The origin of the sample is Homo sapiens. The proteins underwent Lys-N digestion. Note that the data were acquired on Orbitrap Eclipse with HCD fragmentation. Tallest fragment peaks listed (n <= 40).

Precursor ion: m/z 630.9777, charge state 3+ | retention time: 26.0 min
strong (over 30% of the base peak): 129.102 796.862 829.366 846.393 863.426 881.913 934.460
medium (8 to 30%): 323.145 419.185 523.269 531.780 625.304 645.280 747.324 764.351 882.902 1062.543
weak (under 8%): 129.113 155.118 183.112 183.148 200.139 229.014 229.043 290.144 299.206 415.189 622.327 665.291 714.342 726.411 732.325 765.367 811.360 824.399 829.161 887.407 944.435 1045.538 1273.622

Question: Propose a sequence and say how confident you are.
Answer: KAVVYRETDPSPEERD - 99%

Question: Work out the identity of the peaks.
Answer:
mz,ion
129.11,immonium R
183.11,b2-NH3
200.14,b2
290.14,y2
299.21,b3
323.15,y5(2+)
415.19,y7(2+)
419.19,y3
523.27,b9-NH3(2+)
531.78,b9(2+)
625.30,p-NH3(3+)
645.28,y5
732.33,y6
747.32,y12(2+)
796.86,y13(2+)
811.36,y7-H2O
829.37,y7
846.39,y14(2+)
881.91,y15(2+)
1045.54,b9-NH3
1062.54,b9

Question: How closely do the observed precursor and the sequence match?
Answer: A theoretical m/z of 630.9779 puts the error at -0.3 ppm.